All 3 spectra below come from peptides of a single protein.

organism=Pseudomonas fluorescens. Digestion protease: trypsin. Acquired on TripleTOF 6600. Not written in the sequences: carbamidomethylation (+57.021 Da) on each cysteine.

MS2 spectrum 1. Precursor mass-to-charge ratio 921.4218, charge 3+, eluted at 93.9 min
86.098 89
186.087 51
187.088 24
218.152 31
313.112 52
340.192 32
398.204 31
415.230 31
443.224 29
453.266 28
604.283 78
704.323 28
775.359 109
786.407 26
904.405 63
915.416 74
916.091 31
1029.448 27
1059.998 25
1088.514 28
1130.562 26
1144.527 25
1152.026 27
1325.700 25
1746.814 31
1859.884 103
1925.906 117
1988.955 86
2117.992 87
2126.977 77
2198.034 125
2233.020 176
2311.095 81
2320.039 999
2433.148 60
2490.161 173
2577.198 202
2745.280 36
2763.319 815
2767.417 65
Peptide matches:
* ANSGLSDEEIQQMIRDAEANADADAK, 0.99
Labelled peaks: {"86.098": "L/I immonium", "186.087": "b2", "218.152": "y2", "313.112": "b4-NH3", "415.230": "a5", "443.224": "b5", "704.323": "y7", "775.359": "y8", "904.405": "y9", "915.416": "precursor-H2O^3", "1144.527": "b11", "1152.026": "y21-NH3^2", "1746.814": "y16", "1859.884": "y17", "1988.955": "y18", "2117.992": "y19", "2233.020": "y20", "2320.039": "y21", "2433.148": "y22", "2490.161": "y23", "2577.198": "y24"}

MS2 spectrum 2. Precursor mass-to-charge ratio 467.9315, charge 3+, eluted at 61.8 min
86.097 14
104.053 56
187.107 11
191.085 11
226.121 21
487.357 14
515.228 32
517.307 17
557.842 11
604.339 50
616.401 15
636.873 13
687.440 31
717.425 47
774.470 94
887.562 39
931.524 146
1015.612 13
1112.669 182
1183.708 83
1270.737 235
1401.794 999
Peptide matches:
* MSAPQISAEVLKK, 0.99
Labelled peaks: {"86.097": "L/I immonium", "104.053": "M immonium", "191.085": "a2", "487.357": "y4", "515.228": "b5", "616.401": "y5", "687.440": "y6", "774.470": "y7", "887.562": "y8", "1015.612": "y9", "1112.669": "y10", "1183.708": "y11", "1270.737": "y12"}

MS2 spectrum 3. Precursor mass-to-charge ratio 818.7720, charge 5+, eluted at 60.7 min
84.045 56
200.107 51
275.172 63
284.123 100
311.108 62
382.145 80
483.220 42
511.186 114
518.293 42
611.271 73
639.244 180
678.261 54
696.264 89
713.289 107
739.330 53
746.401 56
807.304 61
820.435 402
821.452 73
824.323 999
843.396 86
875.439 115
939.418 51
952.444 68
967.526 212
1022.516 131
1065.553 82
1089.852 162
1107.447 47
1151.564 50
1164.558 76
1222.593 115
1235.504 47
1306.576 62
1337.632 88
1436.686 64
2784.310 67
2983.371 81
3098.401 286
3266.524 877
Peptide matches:
* M(ox)YAEQGQPADGAAQQAEPEAKHDDVVDAEFEEVKDQK, 0.99
Labelled peaks: {"84.045": "E-H2O immonium", "275.172": "y2", "284.123": "int PAD", "311.108": "b2", "382.145": "b3", "483.220": "int PADGAA", "511.186": "b4", "518.293": "y4", "639.244": "b5", "678.261": "b6-H2O", "696.264": "b6", "746.401": "y6", "807.304": "b7-NH3", "824.323": "b7", "843.396": "y22^3", "875.439": "y7", "952.444": "y25^3", "1022.516": "y8", "1107.447": "b10", "1151.564": "y9", "1164.558": "y20^2", "1222.593": "y10", "1235.504": "b12", "1337.632": "y11", "1436.686": "y12", "2784.310": "y24", "2983.371": "y27", "3098.401": "y28", "3266.524": "y30"}

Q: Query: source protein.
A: Chaperone protein DnaK (dnaK, C3K275).

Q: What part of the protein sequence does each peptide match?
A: MSAPQISAEVLKK (110-122), ANSGLSDEEIQQMIRDAEANADADAK (503-528), MYAEQGQPADGAAQQAEPEAKHDDVVDAEFEEVKDQK (602-638).

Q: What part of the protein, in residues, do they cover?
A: The covered part amounts to 76 of 638 residues (12%).